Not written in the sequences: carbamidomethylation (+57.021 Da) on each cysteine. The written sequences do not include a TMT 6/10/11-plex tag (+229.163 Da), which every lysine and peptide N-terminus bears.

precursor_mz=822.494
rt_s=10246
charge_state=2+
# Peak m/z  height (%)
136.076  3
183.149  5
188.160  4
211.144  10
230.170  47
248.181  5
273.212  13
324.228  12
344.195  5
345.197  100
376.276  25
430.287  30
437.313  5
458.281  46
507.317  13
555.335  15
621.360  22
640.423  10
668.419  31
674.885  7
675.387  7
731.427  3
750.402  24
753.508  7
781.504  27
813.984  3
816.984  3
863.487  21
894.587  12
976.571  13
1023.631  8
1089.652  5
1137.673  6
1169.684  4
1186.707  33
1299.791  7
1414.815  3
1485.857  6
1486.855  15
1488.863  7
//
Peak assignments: b1 (345.197); cleaved tag (230.170); b2 (458.281); y8 (1186.707); b4 (668.419); a2 (430.287); b5 (781.504); y1 (376.276); y4 (750.402); y3 (621.360); y5 (863.487); b3 (555.335); y2 (507.317); y6 (976.571); internal-LPL (324.228); b6 (894.587); internal-LP (211.144); a4 (640.423); b7 (1023.631); a5 (753.508); y9 (1299.791); b8 (1137.673); internal-LP-CO (183.149); y7 (1089.652); internal-LPLL (437.313); y8-NH3 (1169.684); precursor-NH3++ (813.984)
Candidate peptides:
  DLPLLIENMK 0.99
Molecular formula: C69[13C]8H132N14[15N]2O20S; Bond coverage: 9 of 9; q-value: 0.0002; Protein: Anterior gradient protein 3 (AGR3, Q8TD06); Location: 147-156; Protein's organism: Homo sapiens; Precursor neutral mass: 1642.973 Da

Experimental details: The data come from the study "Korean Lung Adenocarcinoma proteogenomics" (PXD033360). Organism(s): Homo sapiens. The sample: material: lung tissue; clinical group: never-smoker lung adenocarcinoma without EGFR or ALK alteration; extract: tryptic peptides, high-pH reversed-phase fraction, global proteome; fraction: 9. Digest: trypsin. The instrument in this experiment was Q Exactive; ions were fragmented by HCD.